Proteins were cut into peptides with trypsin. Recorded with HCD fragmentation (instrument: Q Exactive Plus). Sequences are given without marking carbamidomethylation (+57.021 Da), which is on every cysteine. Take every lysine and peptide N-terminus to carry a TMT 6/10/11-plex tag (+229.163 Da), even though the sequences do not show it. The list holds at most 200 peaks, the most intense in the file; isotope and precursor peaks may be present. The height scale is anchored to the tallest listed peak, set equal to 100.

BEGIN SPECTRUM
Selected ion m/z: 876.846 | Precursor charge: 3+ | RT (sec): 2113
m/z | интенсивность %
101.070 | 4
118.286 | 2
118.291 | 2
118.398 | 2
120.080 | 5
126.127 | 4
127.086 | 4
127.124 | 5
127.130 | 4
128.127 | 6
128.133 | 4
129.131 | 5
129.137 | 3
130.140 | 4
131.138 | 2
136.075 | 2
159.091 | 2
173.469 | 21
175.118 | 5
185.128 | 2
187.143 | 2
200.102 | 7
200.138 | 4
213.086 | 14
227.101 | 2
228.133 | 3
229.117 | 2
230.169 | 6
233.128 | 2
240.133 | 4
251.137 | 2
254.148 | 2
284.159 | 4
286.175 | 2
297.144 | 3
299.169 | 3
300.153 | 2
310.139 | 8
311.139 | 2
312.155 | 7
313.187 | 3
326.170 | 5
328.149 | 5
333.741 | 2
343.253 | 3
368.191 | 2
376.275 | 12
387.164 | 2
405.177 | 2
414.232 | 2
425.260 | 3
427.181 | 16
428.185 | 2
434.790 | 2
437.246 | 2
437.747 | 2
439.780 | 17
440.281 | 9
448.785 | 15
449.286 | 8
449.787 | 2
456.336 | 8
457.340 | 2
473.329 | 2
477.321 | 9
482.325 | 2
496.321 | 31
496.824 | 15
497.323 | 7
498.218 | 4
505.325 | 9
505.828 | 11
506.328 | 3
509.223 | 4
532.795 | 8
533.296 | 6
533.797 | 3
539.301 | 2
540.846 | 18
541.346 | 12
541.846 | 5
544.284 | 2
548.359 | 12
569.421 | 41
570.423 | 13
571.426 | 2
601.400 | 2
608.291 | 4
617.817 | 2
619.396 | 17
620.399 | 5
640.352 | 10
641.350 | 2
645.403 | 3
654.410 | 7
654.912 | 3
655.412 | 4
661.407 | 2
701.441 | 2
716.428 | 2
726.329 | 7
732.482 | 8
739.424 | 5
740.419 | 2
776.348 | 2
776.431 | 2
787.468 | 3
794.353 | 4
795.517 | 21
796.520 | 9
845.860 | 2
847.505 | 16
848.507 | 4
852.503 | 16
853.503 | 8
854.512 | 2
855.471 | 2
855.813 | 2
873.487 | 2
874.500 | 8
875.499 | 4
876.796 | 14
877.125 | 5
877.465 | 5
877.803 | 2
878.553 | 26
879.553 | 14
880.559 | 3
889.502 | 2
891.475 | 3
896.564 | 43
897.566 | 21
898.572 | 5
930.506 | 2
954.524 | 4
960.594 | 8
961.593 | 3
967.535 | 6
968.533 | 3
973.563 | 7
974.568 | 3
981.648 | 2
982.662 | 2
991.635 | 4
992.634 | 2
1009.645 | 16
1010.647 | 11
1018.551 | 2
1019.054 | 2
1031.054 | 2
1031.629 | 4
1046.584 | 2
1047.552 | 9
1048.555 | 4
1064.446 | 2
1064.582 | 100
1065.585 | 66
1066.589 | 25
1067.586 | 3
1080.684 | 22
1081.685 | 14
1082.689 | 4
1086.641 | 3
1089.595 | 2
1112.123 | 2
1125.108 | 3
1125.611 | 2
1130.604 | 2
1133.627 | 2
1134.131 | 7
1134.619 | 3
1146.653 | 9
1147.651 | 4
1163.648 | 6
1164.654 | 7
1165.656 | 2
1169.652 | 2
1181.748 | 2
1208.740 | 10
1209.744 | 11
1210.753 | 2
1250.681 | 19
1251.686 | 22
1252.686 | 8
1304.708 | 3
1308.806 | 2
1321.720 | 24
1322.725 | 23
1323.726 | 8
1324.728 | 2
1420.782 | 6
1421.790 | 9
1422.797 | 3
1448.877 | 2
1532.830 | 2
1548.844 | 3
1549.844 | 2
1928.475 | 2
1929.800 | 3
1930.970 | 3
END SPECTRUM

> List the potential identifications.
#1 LLLPETLAQVASVPDLVTNHLR, probability 0.99

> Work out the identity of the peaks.
101.070 is imm Q, 126.127 is reporter ion, 127.124 is reporter ion, 127.130 is reporter ion, 128.127 is reporter ion, 128.133 is reporter ion, 129.131 is reporter ion, 129.137 is reporter ion, 130.140 is reporter ion, 131.138 is reporter ion, 175.118 is y1, 185.128 is int LA, 200.102 is int AQ, 200.138 is int QV-CO, 213.086 is int PD, 227.101 is int PE, 228.133 is int QV, 229.117 is int DL, 230.169 is intact tag, 284.159 is int SVP, 286.175 is int TLA, 299.169 is int AQV, 310.139 is int PET-H2O, 312.155 is int VPD, 313.187 is int LAQ, 326.170 is int PDL, 328.149 is int PET, 343.253 is b1, 414.232 is int TLAQ, 425.260 is y3, 456.336 is b2, 457.340 is b2 13C, 532.795 is y9^2, 533.296 is y9^2 13C, 533.797 is y9^2 13C2, 539.301 is y4, 569.421 is b3, 570.423 is b3 13C, 571.426 is b3 13C2, 640.352 is y5, 641.350 is y5 13C, 739.424 is y6, 795.517 is b5, 796.520 is b5 13C, 852.503 is y7, 853.503 is y7 13C, 854.512 is y7 13C2, 878.553 is b6-H2O, 879.553 is b6-H2O 13C, 880.559 is b6-H2O 13C2, 896.564 is b6, 897.566 is b6 13C, 898.572 is b6 13C2, 967.535 is y8, 968.533 is y8 13C, 981.648 is a7, 991.635 is b7-H2O, 992.634 is b7-H2O 13C, 1009.645 is b7, 1010.647 is b7 13C, 1047.552 is y9-NH3, 1048.555 is y9-NH3 13C, 1064.582 is y9, 1065.585 is y9 13C, 1066.589 is y9 13C2, 1067.586 is y9 13C3, 1080.684 is b8, 1081.685 is b8 13C, 1082.689 is b8 13C2, 1163.648 is y10, 1164.654 is y10 13C, 1165.656 is y10 13C2, 1208.740 is b9, 1209.744 is b9 13C, 1210.753 is b9 13C2, 1250.681 is y11, 1251.686 is y11 13C, 1252.686 is y11 13C2, 1321.720 is y12, 1322.725 is y12 13C, 1323.726 is y12 13C2, 1324.728 is y12 13C3, 1420.782 is y13, 1421.790 is y13 13C, 1422.797 is y13 13C2, 1548.844 is y14, 1549.844 is y14 13C